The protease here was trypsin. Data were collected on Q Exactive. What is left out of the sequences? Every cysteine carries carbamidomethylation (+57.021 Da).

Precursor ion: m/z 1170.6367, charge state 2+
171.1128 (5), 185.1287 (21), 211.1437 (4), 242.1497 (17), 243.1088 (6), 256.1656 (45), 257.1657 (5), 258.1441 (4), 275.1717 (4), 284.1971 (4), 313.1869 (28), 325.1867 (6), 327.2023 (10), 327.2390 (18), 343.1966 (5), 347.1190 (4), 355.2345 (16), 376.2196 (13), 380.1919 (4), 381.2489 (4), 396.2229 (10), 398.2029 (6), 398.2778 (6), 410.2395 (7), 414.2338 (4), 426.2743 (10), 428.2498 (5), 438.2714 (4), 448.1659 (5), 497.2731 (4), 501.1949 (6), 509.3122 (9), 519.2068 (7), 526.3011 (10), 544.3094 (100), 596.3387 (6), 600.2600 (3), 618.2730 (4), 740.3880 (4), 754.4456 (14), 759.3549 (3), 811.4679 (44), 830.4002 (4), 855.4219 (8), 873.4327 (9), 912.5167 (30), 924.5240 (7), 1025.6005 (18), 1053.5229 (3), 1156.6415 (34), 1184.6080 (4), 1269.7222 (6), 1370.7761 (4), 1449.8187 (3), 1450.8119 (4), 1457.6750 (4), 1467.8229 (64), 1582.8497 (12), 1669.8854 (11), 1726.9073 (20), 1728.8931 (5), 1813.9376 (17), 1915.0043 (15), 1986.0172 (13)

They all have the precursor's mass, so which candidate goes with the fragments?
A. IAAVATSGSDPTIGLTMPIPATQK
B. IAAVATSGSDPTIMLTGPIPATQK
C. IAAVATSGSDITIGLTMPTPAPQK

B - IAAVATSGSDPTIMLTGPIPATQK. Looking at matched b and y ions, we get 20 for A, 22 for B and 14 for C.

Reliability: strong
Annotated peaks:
544.3094 y5
1467.8229 y14
256.1656 b3
811.4679 y8
1156.6415 y11
912.5167 y9
313.1869 internal AAVA
185.1287 b2
1726.9073 y17
1025.6005 y10
327.2390 a4
1813.9376 y18
242.1497 internal AAV
355.2345 b4
754.4456 y7
376.2196 y3
1986.0172 y20
1582.8497 y15
1669.8854 y16
526.3011 y5-H2O
426.2743 b5
873.4327 b10
509.3122 b6-H2O
855.4219 b10-H2O
1269.7222 y12
398.2778 a5
398.2029 internal PATQ
596.3387 b7-H2O
343.1966 internal AVAT
171.1128 internal AV
275.1717 y2
211.1437 internal PI
258.1441 y2-NH3
740.3880 b9-H2O
1184.6080 b13
1370.7761 y13
1450.8119 y14-NH3
347.1190 internal SGSD
1449.8187 y14-H2O
1053.5229 b12-H2O